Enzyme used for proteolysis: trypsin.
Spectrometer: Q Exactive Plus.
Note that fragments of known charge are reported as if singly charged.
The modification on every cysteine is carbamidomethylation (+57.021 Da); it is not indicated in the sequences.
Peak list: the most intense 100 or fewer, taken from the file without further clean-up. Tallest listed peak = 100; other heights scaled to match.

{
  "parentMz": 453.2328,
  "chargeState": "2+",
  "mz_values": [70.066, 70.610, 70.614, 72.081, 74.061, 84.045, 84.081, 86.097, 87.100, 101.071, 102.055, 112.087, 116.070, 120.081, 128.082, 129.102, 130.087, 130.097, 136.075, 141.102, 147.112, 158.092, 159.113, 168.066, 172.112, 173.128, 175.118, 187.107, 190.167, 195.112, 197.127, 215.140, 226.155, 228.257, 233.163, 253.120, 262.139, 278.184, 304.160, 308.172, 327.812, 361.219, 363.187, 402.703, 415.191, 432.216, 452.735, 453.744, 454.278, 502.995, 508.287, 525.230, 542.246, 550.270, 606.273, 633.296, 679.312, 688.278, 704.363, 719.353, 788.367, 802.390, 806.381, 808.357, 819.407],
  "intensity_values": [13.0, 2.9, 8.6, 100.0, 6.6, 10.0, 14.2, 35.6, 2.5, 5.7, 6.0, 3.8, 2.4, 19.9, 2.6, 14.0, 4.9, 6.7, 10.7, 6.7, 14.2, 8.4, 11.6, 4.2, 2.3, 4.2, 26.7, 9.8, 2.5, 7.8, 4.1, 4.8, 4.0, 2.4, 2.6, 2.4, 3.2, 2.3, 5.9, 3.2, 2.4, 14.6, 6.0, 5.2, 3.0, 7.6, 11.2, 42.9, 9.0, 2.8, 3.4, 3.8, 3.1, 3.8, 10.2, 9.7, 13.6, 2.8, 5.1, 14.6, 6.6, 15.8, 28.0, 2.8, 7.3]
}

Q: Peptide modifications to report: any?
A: Modifications to report: none.

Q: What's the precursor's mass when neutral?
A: The neutral mass is 904.451 Da, from (m/z − 1.00728) × 2.

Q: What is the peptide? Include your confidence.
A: VSINETDK, 99%

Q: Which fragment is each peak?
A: immonium V 72.081 | immonium T 74.061 | immonium E-18 84.045 | immonium K-17 84.081 | immonium L/I 86.097 | immonium L/I+i 87.100 | immonium E 102.055 | y1-18 129.102 | y1-17 130.087 | y1 147.112 | a2 159.113 | b2 187.107 | y2 262.139 | y3 363.187 | y5 606.273 | y6 719.353 | y7-18 788.367 | y7 806.381

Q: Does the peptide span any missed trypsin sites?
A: No missed sites.